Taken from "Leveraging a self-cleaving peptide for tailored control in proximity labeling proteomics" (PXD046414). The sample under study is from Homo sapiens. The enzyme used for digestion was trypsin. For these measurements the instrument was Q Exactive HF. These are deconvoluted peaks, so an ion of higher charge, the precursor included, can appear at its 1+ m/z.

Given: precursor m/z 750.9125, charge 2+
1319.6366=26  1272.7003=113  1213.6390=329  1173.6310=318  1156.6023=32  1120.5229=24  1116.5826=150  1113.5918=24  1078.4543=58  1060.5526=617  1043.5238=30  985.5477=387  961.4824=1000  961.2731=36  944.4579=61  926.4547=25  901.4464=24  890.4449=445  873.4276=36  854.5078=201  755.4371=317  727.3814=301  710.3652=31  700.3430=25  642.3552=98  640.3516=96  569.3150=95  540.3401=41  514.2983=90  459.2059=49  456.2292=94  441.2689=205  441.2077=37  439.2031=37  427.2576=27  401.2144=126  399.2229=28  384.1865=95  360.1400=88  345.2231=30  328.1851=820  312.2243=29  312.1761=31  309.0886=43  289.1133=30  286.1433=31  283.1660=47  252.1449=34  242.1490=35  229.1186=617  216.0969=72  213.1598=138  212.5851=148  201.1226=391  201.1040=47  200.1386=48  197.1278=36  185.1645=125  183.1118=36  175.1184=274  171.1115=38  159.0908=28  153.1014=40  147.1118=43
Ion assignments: 175.12 = y(1); 312.18 = y(2); 456.23 = y(4); 569.32 = y(5); 640.35 = y(6); 727.38 = y(7); 890.44 = y(8); 961.48 = y(9); 1060.55 = y(10); 1173.63 = y(11); 1272.70 = y(12); 229.12 = b(2); 328.19 = b(3); 441.27 = b(4); 540.34 = b(5); 439.20 = y(4)-NH3; 873.43 = y(8)-NH3; 944.46 = y(9)-NH3; 1043.52 = y(10)-NH3; 1156.60 = y(11)-NH3; 201.12 = a(2); 171.11 = VA internal; 185.16 = IV-CO internal; 213.16 = IV internal; 242.15 = ALG internal; 312.22 = VLV internal
Proposed peptide: DIVLVAYSALGSHR
Est. probability: 99%
Other possibilities: n/a
Molecular formula: C67H109N19O20 | Calculated monoisotopic mass: 1499.8096 Da | Intensity explained: 67% | Precursor neutral mass: 1499.810 Da